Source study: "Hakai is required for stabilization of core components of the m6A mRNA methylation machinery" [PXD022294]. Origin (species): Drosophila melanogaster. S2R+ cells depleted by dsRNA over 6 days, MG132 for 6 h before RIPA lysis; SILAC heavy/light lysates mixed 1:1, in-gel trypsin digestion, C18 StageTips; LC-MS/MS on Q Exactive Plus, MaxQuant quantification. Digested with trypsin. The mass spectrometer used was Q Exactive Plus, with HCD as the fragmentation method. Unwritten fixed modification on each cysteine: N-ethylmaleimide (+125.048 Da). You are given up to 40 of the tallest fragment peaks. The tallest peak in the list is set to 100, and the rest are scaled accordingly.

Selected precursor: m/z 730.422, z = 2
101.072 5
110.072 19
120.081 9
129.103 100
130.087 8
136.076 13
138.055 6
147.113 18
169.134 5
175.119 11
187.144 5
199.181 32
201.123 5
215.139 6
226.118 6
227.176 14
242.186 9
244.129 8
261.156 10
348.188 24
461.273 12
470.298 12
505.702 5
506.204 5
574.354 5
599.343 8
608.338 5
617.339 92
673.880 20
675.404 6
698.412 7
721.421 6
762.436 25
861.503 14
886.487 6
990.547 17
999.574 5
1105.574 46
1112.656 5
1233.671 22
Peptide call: LLKDEVSTLLSNK
Posterior probability: 99%
Close rivals: none close
Calculated mass: 1458.8294 Da
Intensity explained: 87%
Cleavages seen: 12 of 12
Matched peaks:
- 147.11: y1
- 261.16: y2
- 348.19: y3
- 461.27: y4
- 574.35: y5
- 675.40: y6
- 762.44: y7
- 861.50: y8
- 990.55: y9
- 1105.57: y10
- 1233.67: y11
- 617.34: y11²⁺
- 673.88: y12²⁺
- 227.18: b2
- 470.30: b4
- 599.34: b5
- 698.41: b6
- 886.49: b8
- 999.57: b9
- 1112.66: b10
- 129.10: y1-H2O
- 130.09: y1-NH3
- 244.13: y2-NH3
- 608.34: y11-H2O²⁺
- 199.18: a2
- 721.42: parent-H2O²⁺
- 187.14: internal-TL-CO
- 201.12: internal-LS
- 215.14: internal-TL
- 242.19: internal-LK